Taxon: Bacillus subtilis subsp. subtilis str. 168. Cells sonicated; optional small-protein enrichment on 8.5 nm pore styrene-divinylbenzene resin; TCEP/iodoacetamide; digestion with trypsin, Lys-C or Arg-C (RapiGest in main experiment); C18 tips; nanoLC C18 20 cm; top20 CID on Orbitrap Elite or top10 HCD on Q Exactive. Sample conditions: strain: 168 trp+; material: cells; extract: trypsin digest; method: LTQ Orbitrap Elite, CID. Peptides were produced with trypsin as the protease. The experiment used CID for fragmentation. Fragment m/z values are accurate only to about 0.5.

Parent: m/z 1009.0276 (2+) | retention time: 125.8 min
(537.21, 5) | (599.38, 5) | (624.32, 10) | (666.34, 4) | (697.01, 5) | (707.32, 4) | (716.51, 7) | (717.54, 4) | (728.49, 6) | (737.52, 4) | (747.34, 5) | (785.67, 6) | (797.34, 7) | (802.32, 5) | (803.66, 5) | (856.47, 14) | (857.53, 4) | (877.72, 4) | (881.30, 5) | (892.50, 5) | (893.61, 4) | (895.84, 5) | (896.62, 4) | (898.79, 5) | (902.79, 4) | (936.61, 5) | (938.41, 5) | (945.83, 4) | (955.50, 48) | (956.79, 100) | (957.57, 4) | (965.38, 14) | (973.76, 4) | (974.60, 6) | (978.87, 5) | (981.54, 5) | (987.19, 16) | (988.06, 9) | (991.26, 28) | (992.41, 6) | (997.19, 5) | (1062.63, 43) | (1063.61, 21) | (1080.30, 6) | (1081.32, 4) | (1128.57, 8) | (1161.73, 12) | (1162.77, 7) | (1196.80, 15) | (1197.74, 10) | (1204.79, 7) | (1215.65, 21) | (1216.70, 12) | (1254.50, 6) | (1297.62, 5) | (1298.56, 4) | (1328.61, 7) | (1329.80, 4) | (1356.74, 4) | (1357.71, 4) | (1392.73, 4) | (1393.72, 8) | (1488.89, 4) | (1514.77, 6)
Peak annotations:
* 537.21 = y5
* 624.32 = y6 +S
* 737.52 = y7 +L
* 965.38 = y9 +EV
* 1062.63 = y10 +P
* 1161.73 = y11 +V
* 599.38 = b5
* 728.49 = b6 +E
* 856.47 = b7 +Q
* 955.50 = b8 +V
* 1393.72 = b12
* 938.41 = b8-NH3
* 857.53 = b7 13C
* 1063.61 = y10 13C
* 1162.77 = y11 13C
Matches:
  [Carbamidomethyl]-AVLEEEQVPEVLSTFAAK | 70%
Precursor neutral mass: 2016.041 Da